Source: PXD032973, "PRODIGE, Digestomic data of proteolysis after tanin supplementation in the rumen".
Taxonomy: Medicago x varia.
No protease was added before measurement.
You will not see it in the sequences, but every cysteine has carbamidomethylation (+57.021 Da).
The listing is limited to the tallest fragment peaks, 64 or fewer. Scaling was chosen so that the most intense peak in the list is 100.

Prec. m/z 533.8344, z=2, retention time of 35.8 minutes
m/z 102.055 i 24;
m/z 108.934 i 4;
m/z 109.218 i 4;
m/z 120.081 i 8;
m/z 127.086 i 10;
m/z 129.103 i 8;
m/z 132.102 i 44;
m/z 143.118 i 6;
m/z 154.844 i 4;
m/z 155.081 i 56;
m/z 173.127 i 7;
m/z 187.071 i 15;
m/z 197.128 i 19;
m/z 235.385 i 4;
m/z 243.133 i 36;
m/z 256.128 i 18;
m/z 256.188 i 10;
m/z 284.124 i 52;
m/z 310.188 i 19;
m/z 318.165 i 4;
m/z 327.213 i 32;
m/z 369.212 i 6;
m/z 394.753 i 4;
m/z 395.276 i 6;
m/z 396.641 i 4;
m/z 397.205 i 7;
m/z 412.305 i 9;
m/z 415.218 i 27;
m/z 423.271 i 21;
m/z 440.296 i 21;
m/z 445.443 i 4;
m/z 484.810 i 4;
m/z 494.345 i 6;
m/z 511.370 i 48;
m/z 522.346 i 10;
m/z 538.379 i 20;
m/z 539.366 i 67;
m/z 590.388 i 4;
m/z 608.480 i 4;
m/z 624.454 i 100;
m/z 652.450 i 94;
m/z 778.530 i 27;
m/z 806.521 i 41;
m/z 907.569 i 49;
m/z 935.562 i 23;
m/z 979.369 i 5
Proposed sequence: AVRLVLPGEL - 99%
Mods: none
Explained intensity: 84%
Bonds covered: 7 of 9
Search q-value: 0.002
Precursor neutral mass: 1065.654 Da
Peak labels:
132.102,y1
318.165,y3
415.218,y4
327.213,b3
440.296,b4
539.366,b5
652.450,b6
806.521,b8
935.562,b9
243.133,y2-H2O
397.205,y4-H2O
310.188,b3-NH3
423.271,b4-NH3
143.118,a2
412.305,a4
511.370,a5
624.454,a6
778.530,a8
907.569,a9
127.086,int. PG-CO
155.081,int. PG
187.071,int. GE
284.124,int. PGE
102.055,imm. E